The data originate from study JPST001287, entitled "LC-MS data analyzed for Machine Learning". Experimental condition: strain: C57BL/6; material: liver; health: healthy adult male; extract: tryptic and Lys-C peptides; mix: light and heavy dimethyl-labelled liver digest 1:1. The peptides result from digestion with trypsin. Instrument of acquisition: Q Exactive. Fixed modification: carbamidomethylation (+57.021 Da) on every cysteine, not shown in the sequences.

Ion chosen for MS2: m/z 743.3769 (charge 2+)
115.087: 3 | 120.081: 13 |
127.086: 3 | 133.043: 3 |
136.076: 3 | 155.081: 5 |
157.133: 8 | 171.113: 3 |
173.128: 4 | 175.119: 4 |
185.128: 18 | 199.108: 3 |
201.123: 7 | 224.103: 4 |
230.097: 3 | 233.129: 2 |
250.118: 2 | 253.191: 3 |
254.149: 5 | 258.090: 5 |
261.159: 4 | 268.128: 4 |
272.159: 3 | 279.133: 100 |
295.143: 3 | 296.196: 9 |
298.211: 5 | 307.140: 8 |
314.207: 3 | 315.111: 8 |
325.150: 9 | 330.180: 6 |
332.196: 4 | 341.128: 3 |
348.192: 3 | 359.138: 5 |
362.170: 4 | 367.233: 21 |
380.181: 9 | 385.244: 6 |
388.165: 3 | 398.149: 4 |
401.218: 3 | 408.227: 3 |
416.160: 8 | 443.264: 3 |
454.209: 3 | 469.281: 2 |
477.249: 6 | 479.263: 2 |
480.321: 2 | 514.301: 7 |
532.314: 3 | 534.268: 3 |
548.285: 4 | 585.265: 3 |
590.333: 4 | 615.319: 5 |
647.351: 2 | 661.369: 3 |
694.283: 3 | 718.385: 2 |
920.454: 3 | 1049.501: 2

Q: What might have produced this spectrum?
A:
* LALSIFFGPCTPY, 99%

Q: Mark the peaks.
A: 120.081 -> imm(F), 127.086 -> internal GP-28, 133.043 -> imm(C(cam)), 136.076 -> imm(Y), 155.081 -> internal GP, 157.133 -> a2, 171.113 -> internal TP-28, 173.128 -> internal LS-28, 185.128 -> b2, 199.108 -> internal TP, 201.123 -> internal LS, 230.097 -> internal PC-28, 254.149 -> internal ALS-18, 258.090 -> internal PC, 261.159 -> internal IF, 272.159 -> internal ALS, 279.133 -> y2, 295.143 -> internal FF, 296.196 -> internal LSI-18, 298.211 -> b3, 314.207 -> internal LSI, 315.111 -> internal GPC, 330.180 -> internal SIF-18, 341.128 -> internal PCT-18, 348.192 -> internal SIF, 359.138 -> internal PCT, 362.170 -> y3-18, 367.233 -> b4-18, 380.181 -> y3, 385.244 -> b4, 408.227 -> internal IFF, 416.160 -> internal GPCT, 480.321 -> b5-18, 694.283 -> y6

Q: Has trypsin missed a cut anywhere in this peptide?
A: The peptide contains none.

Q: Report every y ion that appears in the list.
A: y2, y3 and y6.

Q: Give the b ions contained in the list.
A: b2, b3 and b4.